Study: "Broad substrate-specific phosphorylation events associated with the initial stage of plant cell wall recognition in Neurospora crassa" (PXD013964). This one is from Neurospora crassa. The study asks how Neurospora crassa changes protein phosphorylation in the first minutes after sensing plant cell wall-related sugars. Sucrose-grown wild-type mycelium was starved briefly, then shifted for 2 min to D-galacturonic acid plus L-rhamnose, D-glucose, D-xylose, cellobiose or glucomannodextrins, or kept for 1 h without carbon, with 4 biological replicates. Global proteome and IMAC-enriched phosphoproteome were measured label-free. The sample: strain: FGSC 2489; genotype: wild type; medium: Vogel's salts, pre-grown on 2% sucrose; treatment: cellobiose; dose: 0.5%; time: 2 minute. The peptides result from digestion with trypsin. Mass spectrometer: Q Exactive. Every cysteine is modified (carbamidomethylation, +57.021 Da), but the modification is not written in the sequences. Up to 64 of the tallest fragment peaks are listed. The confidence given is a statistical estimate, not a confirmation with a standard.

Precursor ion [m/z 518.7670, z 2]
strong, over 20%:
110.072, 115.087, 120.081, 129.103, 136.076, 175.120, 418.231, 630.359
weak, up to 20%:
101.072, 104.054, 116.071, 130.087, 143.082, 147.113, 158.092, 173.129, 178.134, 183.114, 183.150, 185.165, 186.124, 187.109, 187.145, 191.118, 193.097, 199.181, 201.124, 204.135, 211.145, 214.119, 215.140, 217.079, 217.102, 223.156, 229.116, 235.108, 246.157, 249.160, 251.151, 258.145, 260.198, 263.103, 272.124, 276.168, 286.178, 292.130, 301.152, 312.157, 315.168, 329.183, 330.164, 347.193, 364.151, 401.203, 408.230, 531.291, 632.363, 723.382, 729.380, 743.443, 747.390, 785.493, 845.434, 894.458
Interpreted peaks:
* 115.087 = a(2)
* 120.081 = immonium F
* 129.103 = y(1)-H2O
* 130.087 = y(1)-NH3
* 143.082 = b(2)
* 147.113 = y(1)
* 186.124 = y(2)-H2O
* 187.109 = y(2)-NH3
* 204.135 = y(2)
* 272.124 = int(AE(+14.02)G)
* 286.178 = int(TLA)
* 329.183 = y(3)-H2O
* 330.164 = y(3)-NH3
* 347.193 = y(3)
* 364.151 = int(FDT)
* 401.203 = y(4)-NH3
* 418.231 = y(4)
* 632.363 = y(6)
* 729.380 = y(7)-H2O
* 747.390 = y(7)
* 894.458 = y(8)
Potential peptides:
1) AAFDTLAE(+14.02)GK [good]
Mods: methylation on E8
Formula: C46H73N11O16
Intensity explained: 43%
Bond coverage: 7 of 9
Protein's organism: Neurospora crassa
Neutral mass: 1035.519 Da
Residues the ladder does not order: T5-L6